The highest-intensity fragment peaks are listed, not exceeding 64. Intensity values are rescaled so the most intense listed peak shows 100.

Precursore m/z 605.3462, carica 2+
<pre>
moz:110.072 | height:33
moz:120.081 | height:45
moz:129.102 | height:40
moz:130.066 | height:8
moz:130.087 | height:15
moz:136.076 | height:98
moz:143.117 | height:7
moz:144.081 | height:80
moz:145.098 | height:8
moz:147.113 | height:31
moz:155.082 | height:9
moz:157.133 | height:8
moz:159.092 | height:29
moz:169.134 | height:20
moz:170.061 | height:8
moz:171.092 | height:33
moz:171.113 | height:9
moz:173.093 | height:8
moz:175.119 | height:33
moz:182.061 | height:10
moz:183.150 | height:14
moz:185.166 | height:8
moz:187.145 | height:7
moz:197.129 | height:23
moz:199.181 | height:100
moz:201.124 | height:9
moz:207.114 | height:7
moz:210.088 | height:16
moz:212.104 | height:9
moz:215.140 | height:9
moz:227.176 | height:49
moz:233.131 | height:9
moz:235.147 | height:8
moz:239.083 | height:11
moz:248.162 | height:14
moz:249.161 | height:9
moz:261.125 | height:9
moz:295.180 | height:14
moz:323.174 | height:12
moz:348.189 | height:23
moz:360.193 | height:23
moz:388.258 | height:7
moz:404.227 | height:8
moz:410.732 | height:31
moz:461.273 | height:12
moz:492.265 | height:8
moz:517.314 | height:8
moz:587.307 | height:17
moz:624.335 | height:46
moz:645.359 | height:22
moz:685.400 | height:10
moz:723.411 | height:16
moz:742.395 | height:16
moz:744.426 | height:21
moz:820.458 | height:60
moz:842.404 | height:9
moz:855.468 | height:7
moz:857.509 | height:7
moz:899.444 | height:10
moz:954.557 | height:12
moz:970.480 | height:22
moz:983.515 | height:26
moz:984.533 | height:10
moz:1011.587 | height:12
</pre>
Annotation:
* 199.181 = a2
* 136.076 = immonium Y
* 820.458 = y7
* 227.176 = b2
* 624.335 = y5
* 129.102 = y1-18
* 147.113 = y1
* 410.732 = y7(2+)
* 983.515 = y8
* 360.193 = int(YPV)
* 348.189 = y3
* 723.411 = y6
* 130.087 = y1-17
* 461.273 = y4
* 492.265 = y8(2+)
Best hit: IIYPVYLNSK, 50%; or ILYPVYINSK, 50%
Mass alone cannot separate the I and L versions.
Neutral mass: 1208.678 Da

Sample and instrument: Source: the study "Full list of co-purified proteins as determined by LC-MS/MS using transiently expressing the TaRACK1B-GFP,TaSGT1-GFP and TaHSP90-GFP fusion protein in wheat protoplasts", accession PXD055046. Taxon: Triticum aestivum. Recorded for this sample: material: protoplasts; genotype: transient expression of TaSGT1-GFP; treatment: bait TaSGT1-GFP; time: 16 h after transfection; extract: immunoprecipitation eluate. Proteins were proteolysed with trypsin. Fragmentation | HCD.